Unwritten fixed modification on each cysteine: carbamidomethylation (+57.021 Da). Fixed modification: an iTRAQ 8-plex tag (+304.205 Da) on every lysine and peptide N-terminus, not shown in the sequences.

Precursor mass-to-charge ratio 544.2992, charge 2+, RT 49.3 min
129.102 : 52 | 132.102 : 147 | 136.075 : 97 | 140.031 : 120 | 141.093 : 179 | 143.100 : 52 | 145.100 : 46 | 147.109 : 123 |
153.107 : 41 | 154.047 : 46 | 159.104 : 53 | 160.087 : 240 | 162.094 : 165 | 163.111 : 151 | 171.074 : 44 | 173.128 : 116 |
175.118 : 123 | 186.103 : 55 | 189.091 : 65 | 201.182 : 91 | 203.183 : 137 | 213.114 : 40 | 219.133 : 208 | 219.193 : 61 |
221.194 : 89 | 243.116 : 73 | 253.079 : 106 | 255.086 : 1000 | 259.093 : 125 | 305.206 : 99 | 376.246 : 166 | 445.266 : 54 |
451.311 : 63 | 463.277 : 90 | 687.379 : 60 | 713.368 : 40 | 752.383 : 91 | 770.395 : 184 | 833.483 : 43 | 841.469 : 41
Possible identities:
1) ASYSGVSL	0.99
Neutral mass: 1086.584 Da; Specificity: one end was not made by the enzyme; Order not shown by the fragments: Y3-S4
Fragment ions:
219.133 y2
770.395 b5
376.246 b1
132.102 y1
136.075 Imm-Y
752.383 b5-H2O
463.277 b2
445.266 b2-H2O
713.368 b4

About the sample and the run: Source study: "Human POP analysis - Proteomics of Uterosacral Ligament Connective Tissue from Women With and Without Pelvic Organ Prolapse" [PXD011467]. The sample comes from Homo sapiens. Sample details: material: uterosacral ligament connective tissue. Proteins were subjected to digestion with trypsin. Data acquired on Q Exactive.